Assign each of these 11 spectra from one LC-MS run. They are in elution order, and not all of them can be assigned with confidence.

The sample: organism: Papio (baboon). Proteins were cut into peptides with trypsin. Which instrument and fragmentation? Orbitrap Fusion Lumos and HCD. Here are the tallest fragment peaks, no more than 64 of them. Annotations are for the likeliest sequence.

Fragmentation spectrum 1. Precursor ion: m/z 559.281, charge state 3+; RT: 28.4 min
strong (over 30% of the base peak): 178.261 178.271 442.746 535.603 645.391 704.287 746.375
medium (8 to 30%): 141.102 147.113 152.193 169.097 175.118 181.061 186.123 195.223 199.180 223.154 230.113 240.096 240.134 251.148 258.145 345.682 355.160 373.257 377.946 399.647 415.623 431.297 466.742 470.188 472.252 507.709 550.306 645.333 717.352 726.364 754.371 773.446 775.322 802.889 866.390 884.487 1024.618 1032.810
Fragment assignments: 147.113 -> y1+, 431.297 -> y3+, 645.391 -> y5+, 773.446 -> y6+, 754.371 -> y13++, 802.889 -> y14++, 535.603 -> y14+++, 169.097 -> b2+, 704.287 -> b7+, 775.322 -> b8+, 884.487 -> y7-NH3+, 442.746 -> y7-NH3++, 717.352 -> y12-NH3++, 141.102 -> a2+, 355.160 -> int. PGAE, 470.188 -> int. PGAED
Suggested sequence: APGAEDYAQQDVVK(cam)K
Conf.: leaning
Other contenders: APGAEDYAQQDVVKK(cam) (doubtful)
The peaks do not settle the modification site.

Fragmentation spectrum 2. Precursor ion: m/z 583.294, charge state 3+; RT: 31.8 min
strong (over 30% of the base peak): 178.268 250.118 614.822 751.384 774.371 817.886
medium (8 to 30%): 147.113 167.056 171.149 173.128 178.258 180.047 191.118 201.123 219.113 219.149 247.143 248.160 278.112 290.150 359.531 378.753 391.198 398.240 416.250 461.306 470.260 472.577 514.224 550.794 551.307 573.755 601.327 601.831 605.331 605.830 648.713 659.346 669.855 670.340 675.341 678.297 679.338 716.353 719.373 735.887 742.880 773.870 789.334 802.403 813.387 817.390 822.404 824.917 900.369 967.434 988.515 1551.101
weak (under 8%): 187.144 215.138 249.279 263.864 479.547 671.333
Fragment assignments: 147.113 -> y1+, 248.160 -> y2+, 416.250 -> y4+, 614.822 -> y11++, 679.338 -> y12++, 735.887 -> y13++, 278.112 -> b2+, 391.198 -> b3+, 802.403 -> b7+, 398.240 -> y4-H2O+, 670.340 -> y12-H2O++, 250.118 -> a2+
Suggested sequence: NYLEPGKE(me)C(cam)VQPATK
Conf.: leaning
Other contenders: NYLEPGK(me)EC(cam)VQPATK (doubtful)
The peaks do not settle the modification site.

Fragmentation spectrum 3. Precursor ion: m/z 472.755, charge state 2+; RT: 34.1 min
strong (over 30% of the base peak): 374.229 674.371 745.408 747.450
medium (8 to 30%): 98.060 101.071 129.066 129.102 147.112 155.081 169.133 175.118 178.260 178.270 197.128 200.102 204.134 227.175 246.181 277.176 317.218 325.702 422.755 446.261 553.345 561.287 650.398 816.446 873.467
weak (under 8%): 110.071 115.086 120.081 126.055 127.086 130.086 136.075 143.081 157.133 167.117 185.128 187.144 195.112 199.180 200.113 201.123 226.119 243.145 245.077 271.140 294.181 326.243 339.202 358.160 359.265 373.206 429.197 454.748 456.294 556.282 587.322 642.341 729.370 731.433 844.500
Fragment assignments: 147.112 -> y1+, 204.134 -> y2+, 317.218 -> y3+, 446.261 -> y4+, 561.287 -> y5+, 674.371 -> y6+, 745.408 -> y7+, 373.206 -> y7++, 816.446 -> y8+, 873.467 -> y9+, 129.066 -> b2+, 200.102 -> b3+, 271.140 -> b4+, 129.102 -> y1-H2O+, 130.086 -> y1-NH3+, 101.071 -> a2+, 243.145 -> a4+, 358.160 -> int. LDE, 429.197 -> int. ALDE
Suggested sequence: AGAALDELGK
Conf.: confident
Formula: C40H69N11O15
Monoisotopic mass: 943.4975 Da
Residues whose order the peaks leave open: none

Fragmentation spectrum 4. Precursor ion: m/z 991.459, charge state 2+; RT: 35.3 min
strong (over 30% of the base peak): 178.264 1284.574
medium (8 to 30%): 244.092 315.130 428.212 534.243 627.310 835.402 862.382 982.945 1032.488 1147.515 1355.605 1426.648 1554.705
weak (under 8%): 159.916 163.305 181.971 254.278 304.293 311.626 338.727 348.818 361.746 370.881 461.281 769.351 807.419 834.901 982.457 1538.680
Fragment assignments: 534.243 -> y4+, 862.382 -> y7+, 1032.488 -> y9+, 1147.515 -> y10+, 1284.574 -> y11+, 1355.605 -> y12+, 1426.648 -> y13+, 1554.705 -> y14+, 244.092 -> b2+, 315.130 -> b3+, 428.212 -> b4+, 627.310 -> b6+, 835.402 -> b8+, 769.351 -> y14-NH3++, 982.457 -> precursor-H2O++, 982.945 -> precursor-NH3++
Suggested sequence: NEAIQAAHDAVAQEGQC(cam)R(me)
Conf.: tentative
Other contenders: NEAIQAAHDAVAQE(me)GQC(cam)R (doubtful)
The peaks do not settle the modification site.

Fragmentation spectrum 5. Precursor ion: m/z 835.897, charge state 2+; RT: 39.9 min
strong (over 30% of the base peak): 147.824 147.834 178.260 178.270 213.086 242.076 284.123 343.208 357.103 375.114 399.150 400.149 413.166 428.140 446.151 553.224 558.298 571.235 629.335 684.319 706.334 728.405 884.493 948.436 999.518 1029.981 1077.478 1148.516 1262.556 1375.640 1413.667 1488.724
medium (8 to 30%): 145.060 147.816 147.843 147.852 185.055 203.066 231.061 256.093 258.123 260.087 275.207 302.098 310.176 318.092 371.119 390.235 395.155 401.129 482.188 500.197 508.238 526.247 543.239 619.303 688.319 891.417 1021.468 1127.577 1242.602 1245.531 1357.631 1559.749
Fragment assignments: 343.208 -> y3+, 558.298 -> y5+, 629.335 -> y6+, 728.405 -> y7+, 884.493 -> y9+, 999.518 -> y10+, 1127.577 -> y11+, 1242.602 -> y12+, 1413.667 -> y14+, 258.123 -> b2+
Suggested sequence: AWGNN(deam)QDGVVASQPAR
Conf.: fairly confident
Other contenders: AWGN(deam)NQDGVVASQPAR (doubtful)
The peaks do not settle the modification site.
Formula: C70H107N23O25
Monoisotopic mass: 1669.7808 Da
Residues whose order the peaks leave open: A1-W2, G3-N4, G8-V9, S12-Q13, P14-R16

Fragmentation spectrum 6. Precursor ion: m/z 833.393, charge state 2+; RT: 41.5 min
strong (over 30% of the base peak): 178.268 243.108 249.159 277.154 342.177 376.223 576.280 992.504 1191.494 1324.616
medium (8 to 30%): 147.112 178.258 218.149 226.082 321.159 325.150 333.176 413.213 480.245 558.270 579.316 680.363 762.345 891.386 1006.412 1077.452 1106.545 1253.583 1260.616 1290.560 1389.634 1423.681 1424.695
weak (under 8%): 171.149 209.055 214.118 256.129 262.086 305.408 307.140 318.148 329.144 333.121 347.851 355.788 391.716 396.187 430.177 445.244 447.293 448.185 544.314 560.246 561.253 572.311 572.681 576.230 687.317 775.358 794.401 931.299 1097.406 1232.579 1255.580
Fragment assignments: 147.112 -> y1+, 321.159 -> y2+, 576.280 -> y5+, 762.345 -> y7+, 891.386 -> y8+, 1006.412 -> y9+, 1077.452 -> y10+, 1191.494 -> y11+, 1290.560 -> y12+, 1389.634 -> y13+, 277.154 -> b2+, 376.223 -> b3+, 558.270 -> y5-H2O+, 687.317 -> y6-H2O+, 572.311 -> b5-NH3+, 249.159 -> a2+, 214.118 -> int. VN, 256.129 -> int. PGT, 333.121 -> int. GTC(pam), 430.177 -> int. PGTC(pam)
Suggested sequence: YLVVNADEGEPGTC(pam)K
Conf.: leaning

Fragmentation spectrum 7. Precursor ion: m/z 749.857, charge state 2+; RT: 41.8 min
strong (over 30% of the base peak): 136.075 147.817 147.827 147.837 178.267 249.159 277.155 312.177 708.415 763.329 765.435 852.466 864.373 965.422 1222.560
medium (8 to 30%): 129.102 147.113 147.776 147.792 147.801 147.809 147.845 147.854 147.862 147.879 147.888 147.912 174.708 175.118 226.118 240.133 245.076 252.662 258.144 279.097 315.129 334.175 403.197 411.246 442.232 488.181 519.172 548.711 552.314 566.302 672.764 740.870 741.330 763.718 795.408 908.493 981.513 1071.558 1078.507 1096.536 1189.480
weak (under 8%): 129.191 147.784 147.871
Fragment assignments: none
Suggested sequence: unidentified

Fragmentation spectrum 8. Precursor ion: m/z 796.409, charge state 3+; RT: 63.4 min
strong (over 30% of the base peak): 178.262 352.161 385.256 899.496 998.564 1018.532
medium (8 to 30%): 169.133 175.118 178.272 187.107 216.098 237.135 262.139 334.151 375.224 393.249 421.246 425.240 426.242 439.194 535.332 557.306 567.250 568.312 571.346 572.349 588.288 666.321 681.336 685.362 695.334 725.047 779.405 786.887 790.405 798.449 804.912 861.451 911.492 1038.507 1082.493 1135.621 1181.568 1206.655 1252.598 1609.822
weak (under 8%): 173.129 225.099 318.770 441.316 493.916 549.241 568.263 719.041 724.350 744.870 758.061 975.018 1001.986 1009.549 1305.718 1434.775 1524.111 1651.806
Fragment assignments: 175.118 -> y1+, 385.256 -> y3+, 557.306 -> y5+, 685.362 -> y6+, 798.449 -> y7+, 899.496 -> y8+, 998.564 -> y9+, 1135.621 -> y10+, 568.312 -> y10++, 1206.655 -> y11+, 1305.718 -> y12+, 1434.775 -> y13+, 804.912 -> y14++, 861.451 -> y15++, 975.018 -> y17++, 1018.532 -> y18++, 725.047 -> y19+++, 352.161 -> b3+, 439.194 -> b4+, 567.250 -> b5+, 666.321 -> b6+, 779.405 -> b7+, 1082.493 -> b9+, 1181.568 -> b10+, 1252.598 -> b11+, 695.334 -> b12++, 744.870 -> b13++, 1001.986 -> b18++, 334.151 -> b3-H2O+, 549.241 -> b5-H2O+, 187.107 -> a2+, 790.405 -> precursor-H2O+++, 216.098 -> int. SQ, 225.099 -> int. HS, 237.135 -> int. VH
Suggested sequence: DVHSQVIC(pam)EVAHVTLQGDPLR
Conf.: fairly confident
Formula: C102H167N31O33S
Monoisotopic mass: 2386.2063 Da
Residues whose order the peaks leave open: D1-V2, G17-D18, P19-L20

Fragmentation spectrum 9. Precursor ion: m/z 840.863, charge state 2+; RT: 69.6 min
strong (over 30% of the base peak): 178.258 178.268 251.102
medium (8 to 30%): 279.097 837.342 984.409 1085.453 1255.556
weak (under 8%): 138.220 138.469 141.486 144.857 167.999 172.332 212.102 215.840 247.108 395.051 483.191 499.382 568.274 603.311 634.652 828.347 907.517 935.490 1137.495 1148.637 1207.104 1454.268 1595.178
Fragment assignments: none
Suggested sequence: no reliable match

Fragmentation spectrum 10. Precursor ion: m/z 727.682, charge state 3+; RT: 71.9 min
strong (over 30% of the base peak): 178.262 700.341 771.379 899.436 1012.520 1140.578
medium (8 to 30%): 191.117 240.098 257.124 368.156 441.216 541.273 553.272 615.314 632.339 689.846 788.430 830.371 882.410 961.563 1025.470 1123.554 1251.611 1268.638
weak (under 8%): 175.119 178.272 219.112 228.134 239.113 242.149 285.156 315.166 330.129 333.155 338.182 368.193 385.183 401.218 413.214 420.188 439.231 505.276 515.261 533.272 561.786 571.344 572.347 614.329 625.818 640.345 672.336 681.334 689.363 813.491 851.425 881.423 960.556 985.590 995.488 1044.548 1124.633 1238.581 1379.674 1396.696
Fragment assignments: none
Suggested sequence: no reliable match

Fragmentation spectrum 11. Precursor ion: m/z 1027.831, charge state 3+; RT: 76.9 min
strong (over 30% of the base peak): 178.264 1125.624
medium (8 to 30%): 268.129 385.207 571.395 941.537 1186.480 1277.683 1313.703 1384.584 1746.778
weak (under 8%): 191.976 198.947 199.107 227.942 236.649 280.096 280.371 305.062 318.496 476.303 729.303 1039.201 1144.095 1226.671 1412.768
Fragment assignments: 571.395 -> y5+, 941.537 -> y9+, 1125.624 -> y11+, 1226.671 -> y12+, 1313.703 -> y13+, 1412.768 -> y14+, 729.303 -> b7+, 1186.480 -> b12+, 1384.584 -> b14+, 199.107 -> int. PT, 385.207 -> int. PSTV
Suggested sequence: DPSSNDIN(deam)GGVEPTPSTVSTPSPSADLLGLR
Conf.: fairly confident
Formula: C129H209N35O52
Monoisotopic mass: 3080.4786 Da
Residues whose order the peaks leave open: D1-I7, N8-E12, P13-T14, P15-T17, P21-S22, P23-D26, L27-R31